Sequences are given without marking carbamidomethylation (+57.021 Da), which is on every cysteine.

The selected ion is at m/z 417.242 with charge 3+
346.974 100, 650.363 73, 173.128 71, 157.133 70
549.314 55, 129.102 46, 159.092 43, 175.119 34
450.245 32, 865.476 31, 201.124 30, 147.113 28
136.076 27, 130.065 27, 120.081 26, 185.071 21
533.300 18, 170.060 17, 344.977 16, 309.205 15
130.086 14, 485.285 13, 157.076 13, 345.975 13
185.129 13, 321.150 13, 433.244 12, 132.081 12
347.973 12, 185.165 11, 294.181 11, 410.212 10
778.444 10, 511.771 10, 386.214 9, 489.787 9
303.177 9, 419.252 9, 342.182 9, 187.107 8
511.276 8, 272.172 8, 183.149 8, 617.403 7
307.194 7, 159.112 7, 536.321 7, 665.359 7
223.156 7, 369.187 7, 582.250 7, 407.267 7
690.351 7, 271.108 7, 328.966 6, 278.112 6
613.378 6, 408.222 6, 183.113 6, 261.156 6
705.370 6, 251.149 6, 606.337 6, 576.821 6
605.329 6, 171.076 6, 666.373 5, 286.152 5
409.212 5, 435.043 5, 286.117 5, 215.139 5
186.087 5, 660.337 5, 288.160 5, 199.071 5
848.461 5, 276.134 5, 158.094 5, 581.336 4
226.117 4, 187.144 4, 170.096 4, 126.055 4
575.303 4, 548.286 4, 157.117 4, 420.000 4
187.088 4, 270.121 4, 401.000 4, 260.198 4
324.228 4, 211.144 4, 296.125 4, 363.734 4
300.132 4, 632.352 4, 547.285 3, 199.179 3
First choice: ALSLSLEKFNK
ID confidence: 99%
Next best: none
Protein match: Cystatin fetuin-B-type domain-containing protein (A0A8P4G3X5)
Location: 166-176
Species: Dicentrarchus labrax
Marked peaks: a2 at 157.13 | y1-H2O at 129.10 | y7 at 865.48 | y1 at 147.11 | imm(F) at 120.08 | y9^2 at 533.30 | y1-NH3 at 130.09 | b2 at 185.13 | y7^2 at 433.24 | y6 at 778.44 | y8^2 at 489.79 | y4 at 536.32 | y5 at 665.36 | y3 at 408.22 | y2 at 261.16 | y7-NH3 at 848.46 | y10-NH3^2 at 581.34

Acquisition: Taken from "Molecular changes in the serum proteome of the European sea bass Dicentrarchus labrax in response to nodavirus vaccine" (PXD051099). The sample material stems from Dicentrarchus labrax. Experimental condition: material: blood serum. Protease for the digest: trypsin. Instrument of acquisition: Orbitrap Exploris 480.